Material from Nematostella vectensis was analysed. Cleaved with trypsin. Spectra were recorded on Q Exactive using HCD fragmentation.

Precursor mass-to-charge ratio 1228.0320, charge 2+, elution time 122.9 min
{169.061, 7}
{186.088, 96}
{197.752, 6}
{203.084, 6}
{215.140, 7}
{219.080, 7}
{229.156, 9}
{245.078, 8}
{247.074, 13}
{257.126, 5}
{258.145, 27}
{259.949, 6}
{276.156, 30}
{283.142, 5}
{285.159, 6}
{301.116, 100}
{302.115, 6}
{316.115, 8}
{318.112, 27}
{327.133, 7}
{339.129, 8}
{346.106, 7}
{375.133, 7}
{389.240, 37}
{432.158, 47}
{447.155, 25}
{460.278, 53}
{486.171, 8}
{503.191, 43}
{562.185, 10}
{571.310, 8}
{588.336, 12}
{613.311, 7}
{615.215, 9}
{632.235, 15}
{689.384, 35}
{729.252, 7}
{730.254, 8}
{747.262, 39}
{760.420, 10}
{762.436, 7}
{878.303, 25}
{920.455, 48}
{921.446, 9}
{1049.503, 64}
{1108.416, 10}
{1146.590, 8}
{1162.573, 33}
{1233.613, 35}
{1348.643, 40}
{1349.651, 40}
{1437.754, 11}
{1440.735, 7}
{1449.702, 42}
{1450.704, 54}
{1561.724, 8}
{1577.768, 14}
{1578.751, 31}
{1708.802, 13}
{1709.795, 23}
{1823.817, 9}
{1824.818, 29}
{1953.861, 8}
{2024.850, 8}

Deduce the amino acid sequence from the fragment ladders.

Precursor neutral mass is 2454.049 Da (m/z 1228.0320, charge state 2+).

The y series is read from the C-terminus and starts from water plus a proton (19.018):
y2 276.156: +257.138 = possibly E + K, or R + T (order not shown)
y3 389.240: +113.084 = L/I
y4 460.278: +71.038 = A
y5 588.336: +128.058 = Q
y6 689.384: +101.048 = T
y7 760.420: +71.036 = A
y8 920.455: +160.035 = C(+57.02)
y9 1049.503: +129.048 = E
y10 1162.573: +113.070 = L/I
y11 1233.613: +71.040 = A
y12 1348.643: +115.030 = D
y13 1449.702: +101.059 = T
y14 1577.768: +128.066 = Q
y15 1708.802: +131.034 = M
y16 1823.817: +115.015 = D
From the end of the y ladder to the whole peptide (MH+): 631.24 = a gap that this step does not resolve

The b series goes from the N-terminus, and its starting value is a proton (1.007):
b2 186.088: +185.081 = possibly A + N, or G + Q (order not shown)
b3 301.116: +115.028 = D
b4 432.158: +131.042 = M
b5 503.191: +71.033 = A
b6 632.235: +129.044 = E
b7 747.262: +115.027 = D
b8 878.303: +131.041 = M

What the steps support is <185.081>DMAEDMQTDALEC(+57.02)ATQAL<257.138>; they leave the rest open. Any L could be I.

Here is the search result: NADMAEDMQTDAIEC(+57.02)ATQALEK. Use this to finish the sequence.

NA accounts for the 185.081 gap (calc. 185.080).
EK accounts for the 257.138 gap (calc. 257.138).
The whole peptide comes to 2454.035 Da, against 2454.049 measured.

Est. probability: 99%
Assigned peaks:
169.061: b2-NH3
186.088: b2
203.084: int. MA
219.080: int. DM-CO
245.078: int. ED
247.074: int. DM
258.145: y2-H2O
276.156: y2
301.116: b3
316.115: int. AED
318.112: int. ADM
375.133: int. DMQ
389.240: y3
432.158: b4
447.155: int. DMAE
460.278: y4
486.171: b5-NH3
503.191: b5
571.310: y5-NH3
588.336: y5
615.215: b6-NH3
632.235: b6
689.384: y6
729.252: b7-H2O
747.262: b7
760.420: y7
878.303: b8
920.455: y8
1049.503: y9
1162.573: y10
1233.613: y11
1348.643: y12
1349.651: y12 isotope
1449.702: y13
1450.704: y13 isotope
1577.768: y14
1708.802: y15
1709.795: y15 isotope
1823.817: y16